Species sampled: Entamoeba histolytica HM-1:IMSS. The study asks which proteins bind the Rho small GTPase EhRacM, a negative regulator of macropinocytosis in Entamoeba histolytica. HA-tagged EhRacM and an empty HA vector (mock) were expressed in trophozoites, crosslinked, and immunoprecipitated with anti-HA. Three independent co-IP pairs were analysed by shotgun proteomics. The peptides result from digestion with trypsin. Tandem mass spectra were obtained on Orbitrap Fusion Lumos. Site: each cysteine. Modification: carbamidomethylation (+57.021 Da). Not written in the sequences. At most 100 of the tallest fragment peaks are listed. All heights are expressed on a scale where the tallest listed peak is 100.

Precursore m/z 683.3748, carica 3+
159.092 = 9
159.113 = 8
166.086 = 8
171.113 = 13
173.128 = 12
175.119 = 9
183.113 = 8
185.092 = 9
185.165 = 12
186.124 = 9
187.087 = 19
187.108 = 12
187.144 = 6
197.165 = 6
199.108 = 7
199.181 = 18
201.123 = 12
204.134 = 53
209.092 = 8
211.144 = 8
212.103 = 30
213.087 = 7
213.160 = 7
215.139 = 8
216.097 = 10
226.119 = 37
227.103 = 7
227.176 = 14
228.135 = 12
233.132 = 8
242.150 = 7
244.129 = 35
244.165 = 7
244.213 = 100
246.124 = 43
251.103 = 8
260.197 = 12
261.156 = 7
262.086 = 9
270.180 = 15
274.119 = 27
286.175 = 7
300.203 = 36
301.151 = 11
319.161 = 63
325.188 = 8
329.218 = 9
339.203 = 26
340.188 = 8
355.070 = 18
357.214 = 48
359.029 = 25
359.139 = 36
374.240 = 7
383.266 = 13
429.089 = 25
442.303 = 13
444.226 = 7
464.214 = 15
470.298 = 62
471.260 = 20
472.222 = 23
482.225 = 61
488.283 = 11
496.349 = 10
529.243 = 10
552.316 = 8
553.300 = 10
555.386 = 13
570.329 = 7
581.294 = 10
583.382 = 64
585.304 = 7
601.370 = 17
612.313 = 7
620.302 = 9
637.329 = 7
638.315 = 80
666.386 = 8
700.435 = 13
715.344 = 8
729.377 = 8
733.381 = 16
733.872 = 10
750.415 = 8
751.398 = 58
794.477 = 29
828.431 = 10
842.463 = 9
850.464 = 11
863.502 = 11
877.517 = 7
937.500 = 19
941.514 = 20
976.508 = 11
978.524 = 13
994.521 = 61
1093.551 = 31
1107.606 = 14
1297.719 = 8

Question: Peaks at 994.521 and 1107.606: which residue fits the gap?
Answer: They sit 113.085 apart, and that matches leucine or isoleucine (L/I) (residue mass 113.084).

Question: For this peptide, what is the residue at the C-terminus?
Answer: Lysine (K).

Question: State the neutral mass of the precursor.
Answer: Subtract 1.00728 from the m/z and multiply the result by 3: 2047.103 Da.

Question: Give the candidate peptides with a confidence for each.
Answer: DKIILPNM[Oxidation]IGSVIGVYN[Deamidated]GK (very strong)

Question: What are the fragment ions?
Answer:
y6	638.315
b5	583.382
y3	319.161
b4	470.298
y4	482.225
y10	994.521
y7	751.398
y2	204.134
b3	357.214
b2-H2O	226.119
int. PNM[Oxidation]	359.139
b2	244.129
int. PN	212.103
b7	794.477
b3-H2O	339.203
int. LPNM[Oxidation]	472.222
b8^2	471.260
b8	941.514
y9	937.500
int. II-CO	199.181
int. VIG	270.180
y4-H2O	464.214
y11	1107.606
int. II	227.176
a5	555.386
int. IG	171.113
a4	442.303
int. VI-CO	185.165
y2-NH3	187.108
y8	850.464
y10-H2O	976.508
y3-H2O	301.151
y5	581.294
int. PNM[Oxidation]IG	529.243
int. NM[Oxidation]	262.086
a3	329.218
y2-H2O	186.124
int. LPN	325.188
b3-NH3	340.188
b12	1297.719
int. LP	211.144
b8-CH4SO	877.517
int. VI	213.160
b2-NH3	227.103

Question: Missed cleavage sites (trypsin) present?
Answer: 1: after K2.

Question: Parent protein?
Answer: 40S ribosomal protein S15, putative (EHI_046690, C4M7A5), residues 81 to 99; number of other genes with the same peptide: 2.

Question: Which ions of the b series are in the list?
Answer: b2, b3, b4, b5, b7, b8 and b12.